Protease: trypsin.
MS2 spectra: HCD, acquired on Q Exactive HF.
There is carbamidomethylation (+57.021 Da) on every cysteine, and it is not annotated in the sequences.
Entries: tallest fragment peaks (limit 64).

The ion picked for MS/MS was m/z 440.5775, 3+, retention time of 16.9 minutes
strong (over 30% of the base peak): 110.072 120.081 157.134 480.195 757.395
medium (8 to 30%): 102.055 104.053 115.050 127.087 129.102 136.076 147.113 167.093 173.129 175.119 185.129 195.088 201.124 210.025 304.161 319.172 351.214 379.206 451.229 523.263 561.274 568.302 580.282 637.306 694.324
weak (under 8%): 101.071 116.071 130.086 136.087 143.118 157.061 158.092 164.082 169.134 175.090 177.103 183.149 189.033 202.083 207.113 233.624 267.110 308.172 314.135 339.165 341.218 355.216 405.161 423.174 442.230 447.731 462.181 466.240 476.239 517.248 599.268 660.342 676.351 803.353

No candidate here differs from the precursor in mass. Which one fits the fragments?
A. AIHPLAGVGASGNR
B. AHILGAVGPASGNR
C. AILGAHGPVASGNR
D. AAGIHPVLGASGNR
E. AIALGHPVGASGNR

(E)

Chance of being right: 99%
Peak identities:
- 175.12: y1 +R
- 561.27: y6
- 660.34: y7 +V
- 757.40: y8 +P
- 447.73: y9++ +H
- 476.24: y10++ +G
- 568.30: y12++ +AL
- 379.21: y12+++
- 185.13: b2 +AI
- 158.09: y1-NH3
- 157.13: a2
- 308.17: LGH internal
- 110.07: H immonium